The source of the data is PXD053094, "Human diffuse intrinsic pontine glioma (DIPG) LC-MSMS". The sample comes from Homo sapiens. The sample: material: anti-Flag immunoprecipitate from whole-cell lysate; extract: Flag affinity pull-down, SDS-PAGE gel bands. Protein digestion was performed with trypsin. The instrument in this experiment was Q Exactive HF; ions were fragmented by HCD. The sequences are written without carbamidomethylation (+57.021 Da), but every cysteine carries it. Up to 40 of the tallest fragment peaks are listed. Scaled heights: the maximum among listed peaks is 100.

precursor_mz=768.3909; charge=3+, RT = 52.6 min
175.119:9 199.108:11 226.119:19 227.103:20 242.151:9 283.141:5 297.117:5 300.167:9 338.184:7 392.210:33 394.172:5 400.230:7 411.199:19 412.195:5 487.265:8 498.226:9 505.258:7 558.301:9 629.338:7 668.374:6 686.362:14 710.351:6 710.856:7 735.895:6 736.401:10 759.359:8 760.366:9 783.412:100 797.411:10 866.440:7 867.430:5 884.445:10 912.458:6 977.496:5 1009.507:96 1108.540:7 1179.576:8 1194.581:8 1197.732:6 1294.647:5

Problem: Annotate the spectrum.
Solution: 175.119 -> y1, 400.230 -> y3, 487.265 -> y4, 558.301 -> y5, 629.338 -> y6, 686.362 -> y7, 783.412 -> y8, 392.210 -> y8++, 912.458 -> y9, 1009.507 -> y10, 505.258 -> y10++, 1194.581 -> y12, 710.351 -> y14++, 242.151 -> b2, 668.374 -> b7, 797.411 -> b8, 884.445 -> b9, 1294.647 -> b13, 866.440 -> b9-H2O, 867.430 -> b9-NH3, 199.108 -> int(PE-CO), 226.119 -> int(PQ), 227.103 -> int(PE), 283.141 -> int(PQG), 411.199 -> int(PQGQ), 710.856 -> y14++ iso1

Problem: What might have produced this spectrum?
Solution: LQQGAGLESPQGQPEPGAASPQR
Match probability: 0.99
Not ruled out: none found

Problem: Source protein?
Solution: Coiled-coil domain-containing protein 86 (CCDC86, Q9H6F5), residues 72 to 94.

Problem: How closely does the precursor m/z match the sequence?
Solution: The theoretical m/z is 768.3840, which gives an error of +9.0 ppm.

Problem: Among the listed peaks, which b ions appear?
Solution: b2, b7, b8, b9 and b13.

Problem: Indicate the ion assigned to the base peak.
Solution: m/z 783.412, ion y8, the last 8 residues (PGAASPQR), charge 1+.